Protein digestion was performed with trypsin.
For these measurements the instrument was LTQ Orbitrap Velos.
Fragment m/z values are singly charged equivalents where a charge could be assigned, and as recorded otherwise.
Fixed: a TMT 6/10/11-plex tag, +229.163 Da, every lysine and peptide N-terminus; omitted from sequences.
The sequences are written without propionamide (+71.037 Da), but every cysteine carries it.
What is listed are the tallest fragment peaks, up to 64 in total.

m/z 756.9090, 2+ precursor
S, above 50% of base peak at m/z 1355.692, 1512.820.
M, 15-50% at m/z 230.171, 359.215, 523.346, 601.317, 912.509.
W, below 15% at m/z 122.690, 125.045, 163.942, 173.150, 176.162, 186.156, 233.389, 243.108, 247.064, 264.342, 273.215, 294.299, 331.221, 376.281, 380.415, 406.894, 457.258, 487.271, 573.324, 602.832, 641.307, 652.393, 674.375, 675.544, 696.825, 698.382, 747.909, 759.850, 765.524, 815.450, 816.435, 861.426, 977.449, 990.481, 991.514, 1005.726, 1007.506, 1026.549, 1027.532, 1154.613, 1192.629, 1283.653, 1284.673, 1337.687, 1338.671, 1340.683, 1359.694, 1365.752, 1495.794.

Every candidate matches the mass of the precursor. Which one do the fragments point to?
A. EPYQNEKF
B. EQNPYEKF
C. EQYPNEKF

The peptide is EQNPYEKF (B).

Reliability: 99%
Fragment matches: 1512.820: p | 230.171: whole tag | 912.509: y5 | 601.317: b3 | 359.215: b1 | 523.346: y2 | 487.271: b2 | 652.393: y3 | 331.221: a1 | 1154.613: y7 | 990.481: b6 | 573.324: a3 | 1026.549: y6 | 674.375: b7²⁺ | 861.426: b5 | 747.909: p-H2O²⁺ | 815.450: y4